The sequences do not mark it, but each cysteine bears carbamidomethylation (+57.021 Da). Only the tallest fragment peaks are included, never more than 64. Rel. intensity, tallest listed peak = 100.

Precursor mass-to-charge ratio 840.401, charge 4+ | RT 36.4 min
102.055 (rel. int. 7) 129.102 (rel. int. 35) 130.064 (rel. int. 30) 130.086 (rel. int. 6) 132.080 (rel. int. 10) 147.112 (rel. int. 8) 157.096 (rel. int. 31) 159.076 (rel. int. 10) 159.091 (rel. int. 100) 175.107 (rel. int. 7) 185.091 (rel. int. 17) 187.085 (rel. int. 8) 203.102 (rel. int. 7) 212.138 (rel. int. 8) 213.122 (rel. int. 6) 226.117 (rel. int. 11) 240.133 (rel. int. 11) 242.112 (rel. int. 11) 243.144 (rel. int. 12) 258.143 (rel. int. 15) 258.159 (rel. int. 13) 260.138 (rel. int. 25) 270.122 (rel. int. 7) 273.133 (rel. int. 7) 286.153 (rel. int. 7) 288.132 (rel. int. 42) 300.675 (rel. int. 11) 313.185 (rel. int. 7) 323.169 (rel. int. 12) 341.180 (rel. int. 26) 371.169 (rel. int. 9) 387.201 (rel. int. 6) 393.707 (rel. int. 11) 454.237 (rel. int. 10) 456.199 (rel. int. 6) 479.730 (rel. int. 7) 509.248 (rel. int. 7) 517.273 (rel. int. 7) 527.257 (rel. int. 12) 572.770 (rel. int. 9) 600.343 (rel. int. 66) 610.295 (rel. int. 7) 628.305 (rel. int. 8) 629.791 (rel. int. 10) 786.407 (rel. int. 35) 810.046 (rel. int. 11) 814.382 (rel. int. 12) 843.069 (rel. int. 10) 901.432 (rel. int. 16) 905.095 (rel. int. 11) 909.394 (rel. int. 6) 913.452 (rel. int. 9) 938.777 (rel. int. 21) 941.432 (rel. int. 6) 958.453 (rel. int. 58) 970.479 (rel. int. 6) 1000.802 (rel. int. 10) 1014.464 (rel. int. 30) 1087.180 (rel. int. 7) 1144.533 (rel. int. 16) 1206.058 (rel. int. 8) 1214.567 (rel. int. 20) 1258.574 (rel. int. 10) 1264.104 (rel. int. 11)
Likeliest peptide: VGTTWTWVGTNKPLTEEAENWGDGEPNNKK (confidence 0.99)
Mods: none; Molecular formula: C148H220N40O50; Theoretical neutral mass: 3357.5902 Da; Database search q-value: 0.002; Protein: Selectin L (SELL, F7E0Z9); Residues: 94-123; Species: Equus caballus; Observed mass: 3357.575 Da
Matched peaks: 102.06 = Imm-E; 129.10 = a2; 130.09 = y1-17; 147.11 = y1; 157.10 = b2; 159.08 = internal GT; 159.09 = Imm-W; 175.11 = internal TT-28; 185.09 = internal TT-18; 203.10 = internal TT; 240.13 = b3-18; 243.14 = internal NK; 258.14 = b3; 258.16 = internal WV-28; 260.14 = internal TW-28; 270.12 = internal TW-18; 286.15 = internal WV; 288.13 = internal TW; 300.68 = y5^2; 341.18 = b4-18; 387.20 = internal TWV; 393.71 = y7^2; 454.24 = internal PNNK; 479.73 = y9^2; 527.26 = b5-18; 572.77 = y10^2; 600.34 = y5; 628.31 = b6-18; 629.79 = y11^2; 786.41 = y7; 810.05 = y22^3; 814.38 = b7-18; 843.07 = y23^3; 901.43 = y8; 905.10 = y24^3; 909.39 = y16^2; 913.45 = b8-18; 938.78 = y25^3; 941.43 = y9-17; 958.45 = y9; 970.48 = b9-18; 1000.80 = y26^3; 1014.46 = y18^2; 1087.18 = y29^3; 1144.53 = y10; 1206.06 = y22-17^2; 1214.57 = y22^2; 1258.57 = y11; 1264.10 = y23^2

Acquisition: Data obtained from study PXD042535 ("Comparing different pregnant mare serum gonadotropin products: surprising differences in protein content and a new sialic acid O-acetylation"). In terms of species, the sample is from Equus caballus. The sample: material: pregnant mare serum gonadotropin product; product: company A. Digestion protease: trypsin. For these measurements the instrument was Q Exactive.